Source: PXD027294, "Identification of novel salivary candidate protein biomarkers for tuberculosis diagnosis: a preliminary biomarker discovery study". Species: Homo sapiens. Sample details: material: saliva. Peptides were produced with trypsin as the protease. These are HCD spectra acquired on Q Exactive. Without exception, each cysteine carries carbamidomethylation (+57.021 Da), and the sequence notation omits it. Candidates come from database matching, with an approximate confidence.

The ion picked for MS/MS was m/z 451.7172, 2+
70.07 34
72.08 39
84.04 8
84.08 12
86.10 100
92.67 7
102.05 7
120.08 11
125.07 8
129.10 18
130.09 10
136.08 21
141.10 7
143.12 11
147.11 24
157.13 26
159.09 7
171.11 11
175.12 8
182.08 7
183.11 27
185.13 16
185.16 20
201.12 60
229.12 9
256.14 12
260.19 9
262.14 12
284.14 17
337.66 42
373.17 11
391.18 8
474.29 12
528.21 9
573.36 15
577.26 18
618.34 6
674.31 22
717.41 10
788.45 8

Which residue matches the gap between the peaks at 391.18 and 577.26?
For a gap of 186.08, the match is tryptophan (W), with residue mass 186.08.

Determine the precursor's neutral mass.
Take the m/z, subtract 1.00728, multiply what remains by 2, and you get 901.420 Da.

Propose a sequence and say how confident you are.
EVPWEDK
Match probability: 99%
Competing matches: -

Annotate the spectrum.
[(201.12, "a2"), (337.66, "y5++"), (72.08, "V immonium"), (70.07, "P immonium"), (147.11, "y1"), (674.31, "y5"), (129.10, "y1-H2O"), (577.26, "y4"), (284.14, "internal PW"), (262.14, "y2"), (84.08, "K-NH3 immonium"), (256.14, "internal PW-CO"), (373.17, "y3-H2O"), (130.09, "y1-NH3"), (229.12, "b2"), (528.21, "internal PWED"), (84.04, "E-H2O immonium"), (391.18, "y3"), (159.09, "W immonium"), (102.05, "a1")]

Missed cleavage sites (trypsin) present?
Count: 0.

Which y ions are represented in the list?
y1, y2, y3, y4 and y5.

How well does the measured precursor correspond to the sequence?
The calculated m/z equals 451.7164; accordingly, the error equals +1.9 ppm.

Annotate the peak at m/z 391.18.
The ion y3 accounts for m/z 391.18: the last 3 residues (EDK), charge 1+.